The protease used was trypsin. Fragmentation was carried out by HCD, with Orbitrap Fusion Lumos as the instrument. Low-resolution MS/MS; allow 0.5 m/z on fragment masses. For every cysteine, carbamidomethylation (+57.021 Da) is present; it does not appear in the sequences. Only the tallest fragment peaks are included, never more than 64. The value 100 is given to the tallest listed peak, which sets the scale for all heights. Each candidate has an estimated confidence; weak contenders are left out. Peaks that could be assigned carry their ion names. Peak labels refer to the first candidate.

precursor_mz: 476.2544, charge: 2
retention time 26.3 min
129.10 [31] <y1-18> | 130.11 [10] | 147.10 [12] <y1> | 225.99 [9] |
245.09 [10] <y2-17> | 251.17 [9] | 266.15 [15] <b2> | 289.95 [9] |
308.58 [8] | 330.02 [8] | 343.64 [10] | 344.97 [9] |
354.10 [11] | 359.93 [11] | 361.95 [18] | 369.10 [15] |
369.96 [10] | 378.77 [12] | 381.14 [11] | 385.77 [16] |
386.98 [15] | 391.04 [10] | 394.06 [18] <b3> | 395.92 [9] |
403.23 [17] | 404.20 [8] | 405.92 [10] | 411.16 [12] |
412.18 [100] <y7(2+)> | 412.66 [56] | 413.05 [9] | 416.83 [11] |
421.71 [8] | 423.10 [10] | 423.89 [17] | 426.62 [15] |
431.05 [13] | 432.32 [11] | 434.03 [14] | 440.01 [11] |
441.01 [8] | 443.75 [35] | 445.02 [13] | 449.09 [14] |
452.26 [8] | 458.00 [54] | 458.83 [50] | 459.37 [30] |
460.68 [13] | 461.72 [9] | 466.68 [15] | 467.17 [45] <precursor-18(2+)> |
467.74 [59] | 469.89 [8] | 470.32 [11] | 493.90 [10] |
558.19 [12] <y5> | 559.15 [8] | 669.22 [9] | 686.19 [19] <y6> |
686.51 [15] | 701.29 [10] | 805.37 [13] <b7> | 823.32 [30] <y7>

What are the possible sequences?
KHQAPQDK
Chance of being right: 85%
Lower-ranked matches: something else (15%)

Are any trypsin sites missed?
1 in total, after K1.

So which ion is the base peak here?
The identity of the m/z 412.18 peak is y7(2+): the last 7 residues (HQAPQDK), charge 2+.

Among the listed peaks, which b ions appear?
b2, b3 and b7.

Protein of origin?
Low affinity immunoglobulin gamma Fc region receptor III (Fcgr3, P08508), residues 254 to 261.